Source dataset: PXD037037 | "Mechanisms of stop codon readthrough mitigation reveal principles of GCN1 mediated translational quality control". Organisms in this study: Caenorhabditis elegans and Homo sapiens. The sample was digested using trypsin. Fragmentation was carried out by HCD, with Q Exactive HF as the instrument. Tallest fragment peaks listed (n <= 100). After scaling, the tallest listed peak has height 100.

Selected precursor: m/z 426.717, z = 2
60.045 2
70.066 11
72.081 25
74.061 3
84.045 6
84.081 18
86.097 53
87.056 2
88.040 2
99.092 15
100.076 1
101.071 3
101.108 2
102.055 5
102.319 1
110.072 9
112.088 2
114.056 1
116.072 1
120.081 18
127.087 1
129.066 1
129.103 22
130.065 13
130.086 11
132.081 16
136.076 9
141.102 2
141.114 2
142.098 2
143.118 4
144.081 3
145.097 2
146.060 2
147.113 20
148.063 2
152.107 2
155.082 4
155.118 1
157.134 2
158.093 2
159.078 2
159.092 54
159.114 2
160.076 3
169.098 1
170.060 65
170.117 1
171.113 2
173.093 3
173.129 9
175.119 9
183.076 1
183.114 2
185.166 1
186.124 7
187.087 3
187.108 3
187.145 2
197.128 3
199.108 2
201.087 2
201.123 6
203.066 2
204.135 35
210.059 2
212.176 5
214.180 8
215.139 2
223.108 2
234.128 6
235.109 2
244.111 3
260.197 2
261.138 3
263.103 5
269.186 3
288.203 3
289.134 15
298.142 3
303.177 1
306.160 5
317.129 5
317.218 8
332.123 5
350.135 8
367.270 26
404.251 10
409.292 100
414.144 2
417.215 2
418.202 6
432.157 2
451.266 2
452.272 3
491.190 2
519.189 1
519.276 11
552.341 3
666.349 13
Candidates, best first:
1. WFDSLGK (prob. 90%)
Mods: none
Elemental formula: C41H57N9O11
Monoisotopic mass: 851.4178 Da
Backbone bonds with an ion: 6 of 6
Residues whose order the peaks leave open: none
Identified fragments:
y(1) 147.113
y(2) 204.135
y(3) 317.218
y(4) 404.251
y(5) 519.276
y(6) 666.349
y(1)-H2O 129.103
y(1)-NH3 130.086
y(2)-H2O 186.124
y(2)-NH3 187.108
a(2) 306.160
precursor-NH3 2+ 418.202
FDS-H2O internal 332.123
FDS internal 350.135
Imm-S 60.045
Imm-K-NH3 84.081
Imm-L/I 86.097
Imm-D 88.040
Imm-K 101.108
Imm-F 120.081
Imm-W 159.092